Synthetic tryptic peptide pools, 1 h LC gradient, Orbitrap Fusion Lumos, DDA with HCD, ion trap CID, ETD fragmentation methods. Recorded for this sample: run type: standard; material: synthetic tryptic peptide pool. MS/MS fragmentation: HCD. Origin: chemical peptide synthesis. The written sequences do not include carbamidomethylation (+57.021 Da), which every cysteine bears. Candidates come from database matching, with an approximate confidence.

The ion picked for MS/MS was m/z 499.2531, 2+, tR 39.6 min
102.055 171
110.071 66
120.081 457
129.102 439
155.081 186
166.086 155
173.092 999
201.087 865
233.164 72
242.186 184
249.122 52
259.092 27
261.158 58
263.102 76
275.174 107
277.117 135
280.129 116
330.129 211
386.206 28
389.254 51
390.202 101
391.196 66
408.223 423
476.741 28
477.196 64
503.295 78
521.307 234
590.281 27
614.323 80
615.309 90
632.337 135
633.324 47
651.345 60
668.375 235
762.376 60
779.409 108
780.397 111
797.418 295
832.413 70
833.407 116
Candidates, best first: {"AEEFLKNF": "99%"}
Mass error: +0.0 ppm; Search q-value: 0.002; Measured neutral mass: 996.492 Da; Order not shown by the fragments: A1-E2
Ions assigned: y1 at 166.09, y2 at 280.13, y3 at 408.22, y4 at 521.31, y4 2+ at 261.16, y5 at 668.38, y6 at 797.42, b2 at 201.09, b3 at 330.13, b4 at 477.20, b5 at 590.28, b7 at 832.41, y2-NH3 at 263.10, y3-NH3 at 391.20, y4-H2O at 503.30, y5-NH3 at 651.35, y6-H2O at 779.41, y6-NH3 at 780.40, a2 at 173.09, LK internal at 242.19, EF-CO internal at 249.12, EE internal at 259.09, EF internal at 277.12, FLK internal at 389.25, EFL internal at 390.20, imm(E) at 102.06, imm(F) at 120.08